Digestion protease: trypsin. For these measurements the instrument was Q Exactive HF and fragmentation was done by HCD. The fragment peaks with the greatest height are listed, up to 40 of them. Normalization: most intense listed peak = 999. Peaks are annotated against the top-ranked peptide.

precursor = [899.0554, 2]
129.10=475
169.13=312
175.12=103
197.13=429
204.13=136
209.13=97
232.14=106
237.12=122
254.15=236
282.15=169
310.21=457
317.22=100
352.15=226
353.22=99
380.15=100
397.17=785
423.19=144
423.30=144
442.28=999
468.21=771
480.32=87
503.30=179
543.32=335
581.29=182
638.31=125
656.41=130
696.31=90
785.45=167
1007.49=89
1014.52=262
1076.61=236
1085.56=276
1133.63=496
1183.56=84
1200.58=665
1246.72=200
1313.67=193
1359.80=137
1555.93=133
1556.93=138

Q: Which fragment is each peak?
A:
y2 204.13
y3 317.22
y4 503.30
y9 1076.61
y10 1133.63
y11 1246.72
y12 1359.80
y14 1555.93
y1-H2O 129.10
y14 isotope 1556.93

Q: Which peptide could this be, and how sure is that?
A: IKPVLLGPVTYLWLGK
Probability: 99%

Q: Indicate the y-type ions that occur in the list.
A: y2, y3, y4, y9, y10, y11, y12 and y14.

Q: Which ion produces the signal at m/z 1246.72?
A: The ion at m/z 1246.72 is y11, corresponding to the last 11 residues (LGPVTYLWLGK), charge 1+.